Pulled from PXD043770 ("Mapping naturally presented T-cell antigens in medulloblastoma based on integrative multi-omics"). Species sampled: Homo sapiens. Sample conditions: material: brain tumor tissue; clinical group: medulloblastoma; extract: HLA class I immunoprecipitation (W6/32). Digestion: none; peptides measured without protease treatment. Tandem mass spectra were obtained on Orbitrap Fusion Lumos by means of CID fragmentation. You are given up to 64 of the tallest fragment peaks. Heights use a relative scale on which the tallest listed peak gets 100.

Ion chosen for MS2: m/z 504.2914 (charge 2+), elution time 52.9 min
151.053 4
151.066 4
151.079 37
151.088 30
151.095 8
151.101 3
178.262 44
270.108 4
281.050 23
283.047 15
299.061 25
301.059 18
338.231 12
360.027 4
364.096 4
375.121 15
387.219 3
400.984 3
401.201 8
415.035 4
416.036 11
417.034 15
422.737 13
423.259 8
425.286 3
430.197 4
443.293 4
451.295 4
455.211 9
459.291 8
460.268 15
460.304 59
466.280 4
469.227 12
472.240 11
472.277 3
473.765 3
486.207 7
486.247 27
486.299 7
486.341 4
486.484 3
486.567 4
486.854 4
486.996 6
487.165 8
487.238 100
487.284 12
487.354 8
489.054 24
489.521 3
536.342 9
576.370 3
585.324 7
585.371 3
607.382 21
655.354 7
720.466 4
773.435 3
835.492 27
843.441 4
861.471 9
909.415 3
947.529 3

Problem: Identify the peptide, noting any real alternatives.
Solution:
1. ATDLALYIK (secure, 99%)

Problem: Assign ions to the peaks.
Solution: 270.108 b3-H2O; 401.201 b4; 423.259 y3; 472.240 b5; 536.342 y4; 585.324 b6; 607.382 y5; 720.466 y6; 835.492 y7; 861.471 b8

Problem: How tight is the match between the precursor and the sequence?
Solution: Using the theoretical m/z of 504.2922, one obtains an error of -1.6 ppm.